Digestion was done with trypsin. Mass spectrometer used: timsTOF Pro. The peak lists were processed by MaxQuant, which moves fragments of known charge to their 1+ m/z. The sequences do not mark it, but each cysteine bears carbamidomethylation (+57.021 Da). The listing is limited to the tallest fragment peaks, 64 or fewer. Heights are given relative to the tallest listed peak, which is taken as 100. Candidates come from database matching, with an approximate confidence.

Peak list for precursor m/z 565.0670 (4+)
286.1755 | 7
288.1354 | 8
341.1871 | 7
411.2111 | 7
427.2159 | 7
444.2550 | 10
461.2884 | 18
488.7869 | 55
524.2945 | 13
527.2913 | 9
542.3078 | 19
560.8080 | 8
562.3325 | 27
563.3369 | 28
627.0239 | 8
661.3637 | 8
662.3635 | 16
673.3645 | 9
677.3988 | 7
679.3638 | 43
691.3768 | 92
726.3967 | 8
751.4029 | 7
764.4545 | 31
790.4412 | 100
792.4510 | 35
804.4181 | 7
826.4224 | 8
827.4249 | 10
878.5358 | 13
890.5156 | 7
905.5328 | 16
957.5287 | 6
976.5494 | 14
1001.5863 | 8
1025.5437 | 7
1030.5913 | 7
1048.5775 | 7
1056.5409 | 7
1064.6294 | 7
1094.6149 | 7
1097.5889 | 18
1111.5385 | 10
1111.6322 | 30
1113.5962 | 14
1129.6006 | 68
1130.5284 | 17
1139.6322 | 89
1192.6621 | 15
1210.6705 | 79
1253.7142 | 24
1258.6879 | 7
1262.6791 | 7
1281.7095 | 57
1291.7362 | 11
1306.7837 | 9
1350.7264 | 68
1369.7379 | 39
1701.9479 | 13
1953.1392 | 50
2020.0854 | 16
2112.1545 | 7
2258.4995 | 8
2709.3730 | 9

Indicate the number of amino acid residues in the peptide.
19 residues long.

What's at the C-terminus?
Lysine, symbol K.

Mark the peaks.
461.2884 -> y3 +WKK, 562.3325 -> y4 +T, 691.3768 -> y5 +E, 790.4412 -> y6 +V, 976.5494 -> y8 +SV, 524.2945 -> y9(2+) +A, 542.3078 -> b4, 679.3638 -> b5 +H, 792.4510 -> b6 +I, 905.5328 -> b7 +L, 488.7869 -> b8(2+) +A, 1139.6322 -> b9 +Y, 1210.6705 -> b10 +A, 1281.7095 -> b11 +A, 444.2550 -> y3-NH3, 673.3645 -> y5-H2O, 411.2111 -> b3-H2O, 1192.6621 -> b10-H2O, 1350.7264 -> b12-H2O, 764.4545 -> a6, 1111.6322 -> a9, 1253.7142 -> a11, 560.8080 -> parent-NH3(4+), 286.1755 -> int(SVV), 288.1354 -> int(TW)

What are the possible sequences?
1. HKYIHILAYAASVVETWKK	0.99